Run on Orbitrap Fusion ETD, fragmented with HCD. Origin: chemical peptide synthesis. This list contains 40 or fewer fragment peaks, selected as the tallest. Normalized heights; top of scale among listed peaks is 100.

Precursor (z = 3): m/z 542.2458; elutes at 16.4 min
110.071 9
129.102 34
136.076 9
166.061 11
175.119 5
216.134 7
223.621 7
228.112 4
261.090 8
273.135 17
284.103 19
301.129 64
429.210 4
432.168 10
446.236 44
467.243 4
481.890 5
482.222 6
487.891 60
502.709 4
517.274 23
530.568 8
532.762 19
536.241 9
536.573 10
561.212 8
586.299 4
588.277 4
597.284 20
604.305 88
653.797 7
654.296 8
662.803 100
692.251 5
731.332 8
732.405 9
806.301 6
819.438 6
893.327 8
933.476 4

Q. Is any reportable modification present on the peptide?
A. No reportable modification.

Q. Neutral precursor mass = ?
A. Take the m/z, subtract 1.00728, multiply what remains by 3, and you get 1623.716 Da.

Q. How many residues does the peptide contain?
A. It contains 14 residues.

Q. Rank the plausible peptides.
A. YHMEMNSKSAPSSR [confident]

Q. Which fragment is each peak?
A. {"175.119": "y1", "446.236": "y4", "223.621": "y4++", "517.274": "y5", "604.305": "y6", "732.405": "y7", "819.438": "y8", "933.476": "y9", "467.243": "y9++", "532.762": "y10++", "597.284": "y11++", "662.803": "y12++", "731.332": "y13++", "487.891": "y13+++", "301.129": "b2", "432.168": "b3", "561.212": "b4", "692.251": "b5", "806.301": "b6", "893.327": "b7", "429.210": "y4-NH3", "586.299": "y6-H2O", "588.277": "y11-H2O++", "653.797": "y12-H2O++", "654.296": "y12-NH3++", "273.135": "a2", "536.241": "prec-H2O+++", "536.573": "prec-NH3+++", "216.134": "internal-SK", "261.090": "internal-ME", "110.071": "imm(H)", "136.076": "imm(Y)"}